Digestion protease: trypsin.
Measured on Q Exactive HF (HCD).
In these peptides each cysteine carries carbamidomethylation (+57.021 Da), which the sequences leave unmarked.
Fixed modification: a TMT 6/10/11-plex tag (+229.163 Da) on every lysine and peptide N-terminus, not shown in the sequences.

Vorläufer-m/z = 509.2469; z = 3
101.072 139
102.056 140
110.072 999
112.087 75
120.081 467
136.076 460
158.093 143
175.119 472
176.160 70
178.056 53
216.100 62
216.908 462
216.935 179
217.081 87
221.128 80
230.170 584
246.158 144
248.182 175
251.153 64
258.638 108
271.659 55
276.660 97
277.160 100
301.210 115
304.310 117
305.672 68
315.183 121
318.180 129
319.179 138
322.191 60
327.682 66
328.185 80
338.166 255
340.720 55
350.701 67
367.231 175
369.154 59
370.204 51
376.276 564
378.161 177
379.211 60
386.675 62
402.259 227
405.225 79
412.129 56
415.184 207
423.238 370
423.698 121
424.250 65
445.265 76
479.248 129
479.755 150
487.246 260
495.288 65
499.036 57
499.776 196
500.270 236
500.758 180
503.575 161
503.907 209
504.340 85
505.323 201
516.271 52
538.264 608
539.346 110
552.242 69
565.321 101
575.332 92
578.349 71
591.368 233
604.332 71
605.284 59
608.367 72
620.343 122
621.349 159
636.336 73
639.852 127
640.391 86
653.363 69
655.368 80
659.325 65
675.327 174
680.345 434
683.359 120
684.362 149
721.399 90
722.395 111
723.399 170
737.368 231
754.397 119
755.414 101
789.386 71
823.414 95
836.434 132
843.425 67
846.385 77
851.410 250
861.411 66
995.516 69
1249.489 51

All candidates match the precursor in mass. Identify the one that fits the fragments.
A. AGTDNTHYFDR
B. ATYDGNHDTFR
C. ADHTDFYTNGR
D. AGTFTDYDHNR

B, i.e. ATYDGNHDTFR. Per candidate, the matched b and y ions number 3 for A, 14 for B, 2 for C and 2 for D.

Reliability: 99%
Labelled peaks:
- imm. H, 110.072
- imm. R-NH3, 112.087
- imm. F, 120.081
- imm. Y, 136.076
- y1-NH3+, 158.093
- y1+, 175.119
- whole tag, 230.170
- b1+, 301.210
- y2+, 322.191
- y5++, 338.166
- y6-NH3++, 386.675
- b2+, 402.259
- y3-H2O+, 405.225
- y7-NH3++, 415.184
- y3+, 423.238
- y7++, 423.698
- prec-NH3+++, 503.575
- prec-NH3+++ isotope, 503.907
- y4+, 538.264
- b3+, 565.321
- y5+, 675.327
- b4+, 680.345
- b5+, 737.368
- a6+, 823.414
- y7+, 846.385
- b6+, 851.410